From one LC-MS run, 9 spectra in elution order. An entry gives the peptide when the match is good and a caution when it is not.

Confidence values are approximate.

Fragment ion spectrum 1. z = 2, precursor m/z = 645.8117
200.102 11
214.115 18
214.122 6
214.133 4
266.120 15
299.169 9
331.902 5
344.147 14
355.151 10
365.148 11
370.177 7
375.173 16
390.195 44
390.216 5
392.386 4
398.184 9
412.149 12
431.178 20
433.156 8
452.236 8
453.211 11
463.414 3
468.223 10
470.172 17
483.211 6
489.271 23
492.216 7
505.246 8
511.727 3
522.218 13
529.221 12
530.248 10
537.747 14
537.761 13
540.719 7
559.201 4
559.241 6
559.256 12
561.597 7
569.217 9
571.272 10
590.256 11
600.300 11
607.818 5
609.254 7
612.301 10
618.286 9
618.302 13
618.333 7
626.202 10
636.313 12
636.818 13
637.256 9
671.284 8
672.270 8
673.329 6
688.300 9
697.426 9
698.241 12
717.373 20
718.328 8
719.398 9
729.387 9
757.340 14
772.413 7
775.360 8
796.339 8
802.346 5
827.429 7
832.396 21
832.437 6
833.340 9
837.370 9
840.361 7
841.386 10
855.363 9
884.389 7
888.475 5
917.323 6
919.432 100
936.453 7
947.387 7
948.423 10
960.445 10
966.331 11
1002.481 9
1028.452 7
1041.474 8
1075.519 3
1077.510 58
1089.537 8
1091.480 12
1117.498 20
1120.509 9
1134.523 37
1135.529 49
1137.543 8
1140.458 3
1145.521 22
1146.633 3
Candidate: no reliable match

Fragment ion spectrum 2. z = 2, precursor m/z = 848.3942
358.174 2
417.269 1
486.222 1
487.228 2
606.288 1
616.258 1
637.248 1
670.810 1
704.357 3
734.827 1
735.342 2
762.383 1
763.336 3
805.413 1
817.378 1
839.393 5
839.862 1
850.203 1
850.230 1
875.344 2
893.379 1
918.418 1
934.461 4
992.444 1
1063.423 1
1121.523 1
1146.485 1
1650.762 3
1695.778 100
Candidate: [Carbamidomethyl]-LGEEFEETTADNRK
Conf.: toss-up, 40%
Interpreted peaks: 704.357 = y6+, 805.413 = y7+, 934.461 = y8+, 734.827 = y12++, 763.336 = y13++, 486.222 = b4+, 1146.485 = b10-H2O+, 839.393 = prec-H2O++, 1695.778 = prec+

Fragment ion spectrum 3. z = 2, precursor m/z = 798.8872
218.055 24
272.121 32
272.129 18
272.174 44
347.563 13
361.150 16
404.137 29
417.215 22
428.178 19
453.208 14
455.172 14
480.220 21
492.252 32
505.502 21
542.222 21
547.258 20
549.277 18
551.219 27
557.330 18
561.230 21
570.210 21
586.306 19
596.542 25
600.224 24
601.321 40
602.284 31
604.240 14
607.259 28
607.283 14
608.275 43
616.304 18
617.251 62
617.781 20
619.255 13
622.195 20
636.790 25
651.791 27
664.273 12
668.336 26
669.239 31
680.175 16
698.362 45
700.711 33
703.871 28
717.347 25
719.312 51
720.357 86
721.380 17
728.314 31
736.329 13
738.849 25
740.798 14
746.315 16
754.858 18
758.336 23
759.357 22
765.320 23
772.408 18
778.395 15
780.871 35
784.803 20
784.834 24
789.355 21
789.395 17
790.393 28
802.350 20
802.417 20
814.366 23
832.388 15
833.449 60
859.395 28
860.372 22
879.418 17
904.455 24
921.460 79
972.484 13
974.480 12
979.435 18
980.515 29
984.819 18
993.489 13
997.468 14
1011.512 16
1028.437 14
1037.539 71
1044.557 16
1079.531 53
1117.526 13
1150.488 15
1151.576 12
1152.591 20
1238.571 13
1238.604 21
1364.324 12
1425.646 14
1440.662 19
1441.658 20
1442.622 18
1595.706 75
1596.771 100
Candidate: [Carbamidomethyl]-VDSSNGFLIDGYPR
Conf.: likely, 70%
Other possibilities: VD[Carbamidomethyl]SSNGFLIDGYPR, long shot, 5%
Localization is not certain.
Interpreted peaks, assuming the first: 272.174 = y2+, 492.252 = y4+, 607.283 = y5+, 720.357 = y6+, 833.449 = y7+, 980.515 = y8+, 1037.539 = y9+, 1151.576 = y10+, 1238.604 = y11+, 1440.662 = y13+, 272.121 = b2+, 617.251 = b6+, 428.178 = b4-H2O+, 542.222 = b5-H2O+, 600.224 = b6-NH3+, 746.315 = b7-H2O+, 859.395 = b8-H2O+, 860.372 = b8-NH3+, 972.484 = b9-H2O+, 404.137 = int DSSN, 1441.658 = y13+ iso1

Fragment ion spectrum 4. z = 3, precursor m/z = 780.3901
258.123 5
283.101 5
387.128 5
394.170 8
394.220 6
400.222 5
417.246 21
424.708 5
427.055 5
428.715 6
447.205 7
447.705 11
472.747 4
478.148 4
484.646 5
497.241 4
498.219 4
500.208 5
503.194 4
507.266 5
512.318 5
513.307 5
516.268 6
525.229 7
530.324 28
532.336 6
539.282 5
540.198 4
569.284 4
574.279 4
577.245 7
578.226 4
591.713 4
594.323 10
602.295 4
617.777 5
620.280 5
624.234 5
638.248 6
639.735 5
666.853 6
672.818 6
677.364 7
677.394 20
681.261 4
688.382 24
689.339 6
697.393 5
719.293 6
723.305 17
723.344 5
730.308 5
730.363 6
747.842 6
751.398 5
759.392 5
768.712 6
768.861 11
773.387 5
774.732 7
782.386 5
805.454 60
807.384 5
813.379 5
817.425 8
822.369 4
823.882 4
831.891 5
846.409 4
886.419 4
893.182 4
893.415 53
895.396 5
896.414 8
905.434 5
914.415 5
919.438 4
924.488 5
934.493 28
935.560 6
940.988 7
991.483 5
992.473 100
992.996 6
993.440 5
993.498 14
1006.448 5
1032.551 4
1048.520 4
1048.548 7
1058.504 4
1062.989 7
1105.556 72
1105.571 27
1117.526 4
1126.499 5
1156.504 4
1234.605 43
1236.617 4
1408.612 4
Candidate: unidentified

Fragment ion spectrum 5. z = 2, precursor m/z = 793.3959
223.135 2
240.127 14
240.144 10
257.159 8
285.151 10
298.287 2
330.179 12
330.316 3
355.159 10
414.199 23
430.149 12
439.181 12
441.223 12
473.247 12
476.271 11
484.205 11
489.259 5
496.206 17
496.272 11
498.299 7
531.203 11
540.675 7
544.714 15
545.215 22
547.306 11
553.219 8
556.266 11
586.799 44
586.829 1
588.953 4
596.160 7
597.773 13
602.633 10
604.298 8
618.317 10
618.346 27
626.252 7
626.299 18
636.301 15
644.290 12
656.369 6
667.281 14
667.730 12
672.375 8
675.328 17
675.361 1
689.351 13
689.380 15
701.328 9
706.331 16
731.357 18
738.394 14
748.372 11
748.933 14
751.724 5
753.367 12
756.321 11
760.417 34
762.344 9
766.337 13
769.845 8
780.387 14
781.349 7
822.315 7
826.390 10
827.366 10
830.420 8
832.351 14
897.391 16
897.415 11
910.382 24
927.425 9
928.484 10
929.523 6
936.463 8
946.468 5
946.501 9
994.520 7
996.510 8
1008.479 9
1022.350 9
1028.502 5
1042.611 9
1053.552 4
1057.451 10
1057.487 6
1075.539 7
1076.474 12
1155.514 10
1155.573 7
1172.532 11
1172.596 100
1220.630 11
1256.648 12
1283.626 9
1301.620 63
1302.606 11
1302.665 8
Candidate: [Carbamidomethyl]-NLEPEWAAAATEVK
Conf.: likely, 70%
Interpreted peaks: 476.271 = y4+, 547.306 = y5+, 618.346 = y6+, 689.380 = y7+, 760.417 = y8+, 946.501 = y9+, 1075.539 = y10+, 1172.596 = y11+, 586.799 = y11++, 1301.620 = y12+, 285.151 = b2+, 414.199 = b3+, 897.415 = b7+, 928.484 = y9-H2O+, 1155.573 = y11-NH3+, 1283.626 = y12-H2O+, 257.159 = a2+

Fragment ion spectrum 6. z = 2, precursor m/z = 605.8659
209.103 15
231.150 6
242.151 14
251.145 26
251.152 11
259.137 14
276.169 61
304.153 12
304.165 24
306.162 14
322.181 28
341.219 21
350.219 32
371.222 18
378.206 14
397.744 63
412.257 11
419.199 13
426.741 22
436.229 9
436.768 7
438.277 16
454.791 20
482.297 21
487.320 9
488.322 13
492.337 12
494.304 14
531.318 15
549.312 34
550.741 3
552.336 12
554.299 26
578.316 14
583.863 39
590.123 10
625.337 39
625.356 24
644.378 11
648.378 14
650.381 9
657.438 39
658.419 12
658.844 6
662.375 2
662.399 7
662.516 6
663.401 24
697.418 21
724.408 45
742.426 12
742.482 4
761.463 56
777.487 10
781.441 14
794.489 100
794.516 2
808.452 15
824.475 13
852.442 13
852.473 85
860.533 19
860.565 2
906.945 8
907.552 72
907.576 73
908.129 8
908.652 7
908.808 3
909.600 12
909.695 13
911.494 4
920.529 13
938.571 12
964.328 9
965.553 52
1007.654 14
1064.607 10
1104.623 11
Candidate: [Carbamidomethyl]-FVLHAVQLVK
Conf.: long shot, 30%
Interpreted peaks: 487.320 = y4+, 657.438 = y6+, 794.489 = y7+, 397.744 = y7++, 907.576 = y8+, 304.165 = b2+, 554.299 = b4+, 625.337 = b5+, 724.408 = b6+, 852.473 = b7+, 426.741 = b7++, 965.553 = b8+, 1064.607 = b9+, 276.169 = a2+, 824.475 = a7+, 209.103 = int HA, 242.151 = int QL, 341.219 = int VQL, 350.219 = int VLH, 412.257 = int AVQL, 436.229 = int HAVQ

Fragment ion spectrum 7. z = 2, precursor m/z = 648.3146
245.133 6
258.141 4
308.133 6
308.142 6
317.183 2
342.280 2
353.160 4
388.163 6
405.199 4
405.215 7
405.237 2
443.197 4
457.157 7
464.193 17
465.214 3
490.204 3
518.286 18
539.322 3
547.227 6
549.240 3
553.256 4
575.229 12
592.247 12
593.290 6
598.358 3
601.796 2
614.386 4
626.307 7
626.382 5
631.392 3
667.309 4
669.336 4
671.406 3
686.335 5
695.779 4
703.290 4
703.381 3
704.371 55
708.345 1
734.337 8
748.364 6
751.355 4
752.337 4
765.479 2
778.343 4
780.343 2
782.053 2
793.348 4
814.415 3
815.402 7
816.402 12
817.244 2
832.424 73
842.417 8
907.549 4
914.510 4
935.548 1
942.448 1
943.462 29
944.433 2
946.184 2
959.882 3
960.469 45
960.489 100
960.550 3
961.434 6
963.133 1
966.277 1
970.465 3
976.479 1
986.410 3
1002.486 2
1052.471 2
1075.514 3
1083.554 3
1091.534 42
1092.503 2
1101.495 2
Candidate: [Carbamidomethyl]-FMQQWLETR
Conf.: very likely, 85%
Mass error: +1.4 ppm
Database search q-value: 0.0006
Order taken from the database: E7-R9
Interpreted peaks: 405.215 = y3+, 518.286 = y4+, 704.371 = y5+, 832.424 = y6+, 960.489 = y7+, 1091.534 = y8+, 464.193 = b3+, 592.247 = b4+, 778.343 = b5+, 814.415 = y6-H2O+, 815.402 = y6-NH3+, 943.462 = y7-NH3+, 575.229 = b4-NH3+, 308.142 = a2+, 388.163 = int MQQ

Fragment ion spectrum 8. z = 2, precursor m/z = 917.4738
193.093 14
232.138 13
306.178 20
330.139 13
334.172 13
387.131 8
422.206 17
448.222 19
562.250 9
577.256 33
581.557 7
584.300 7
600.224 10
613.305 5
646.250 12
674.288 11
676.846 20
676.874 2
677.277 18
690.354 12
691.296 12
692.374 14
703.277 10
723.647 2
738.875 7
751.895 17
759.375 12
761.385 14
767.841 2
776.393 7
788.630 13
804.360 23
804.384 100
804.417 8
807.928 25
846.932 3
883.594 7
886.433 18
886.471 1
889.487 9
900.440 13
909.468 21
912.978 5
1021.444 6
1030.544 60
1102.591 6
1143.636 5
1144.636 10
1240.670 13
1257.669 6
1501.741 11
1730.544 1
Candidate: [Carbamidomethyl]-YINENLIINTDELGR
Conf.: likely, 75%
Interpreted peaks: 232.138 = y2+, 1143.636 = y10+, 1257.669 = y11+, 334.172 = b2+, 448.222 = b3+, 577.256 = b4+, 691.296 = b5+, 804.384 = b6+, 1030.544 = b8+, 1240.670 = y11-NH3+, 674.288 = b5-NH3+, 900.440 = b7-NH3+, 193.093 = a1+, 306.178 = a2+

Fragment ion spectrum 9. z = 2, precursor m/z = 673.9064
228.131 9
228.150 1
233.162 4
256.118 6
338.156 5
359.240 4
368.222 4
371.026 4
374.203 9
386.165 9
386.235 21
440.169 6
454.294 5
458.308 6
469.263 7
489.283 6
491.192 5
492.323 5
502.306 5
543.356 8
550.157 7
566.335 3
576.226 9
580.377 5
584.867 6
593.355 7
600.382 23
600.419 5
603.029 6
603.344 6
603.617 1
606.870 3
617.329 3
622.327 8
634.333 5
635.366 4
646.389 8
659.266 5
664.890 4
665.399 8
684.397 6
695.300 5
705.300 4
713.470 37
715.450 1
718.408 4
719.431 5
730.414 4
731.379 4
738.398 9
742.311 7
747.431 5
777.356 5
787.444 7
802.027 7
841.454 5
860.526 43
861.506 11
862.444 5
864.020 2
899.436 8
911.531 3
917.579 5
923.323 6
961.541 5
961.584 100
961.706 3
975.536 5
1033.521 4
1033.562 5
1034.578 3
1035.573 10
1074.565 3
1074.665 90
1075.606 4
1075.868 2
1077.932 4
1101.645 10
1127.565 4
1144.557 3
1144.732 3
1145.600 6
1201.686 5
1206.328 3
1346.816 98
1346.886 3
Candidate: [Carbamidomethyl]-SKITFLLQAIR
Conf.: toss-up, 50%
Other possibilities: SK[Carbamidomethyl]ITFLLQAIR, long shot, 15%
Localization is not certain.
Interpreted peaks, assuming the first: 359.240 = y3+, 600.382 = y5+, 713.470 = y6+, 961.584 = y8+, 1074.665 = y9+, 386.235 = b3+, 747.431 = b6+, 860.526 = b7+, 368.222 = b3-H2O+, 617.329 = b5-NH3+, 730.414 = b6-NH3+, 665.399 = prec-NH3++, 1346.816 = prec+

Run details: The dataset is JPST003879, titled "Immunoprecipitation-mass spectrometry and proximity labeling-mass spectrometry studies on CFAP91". Species sampled: Mus musculus. enzyme=trypsin.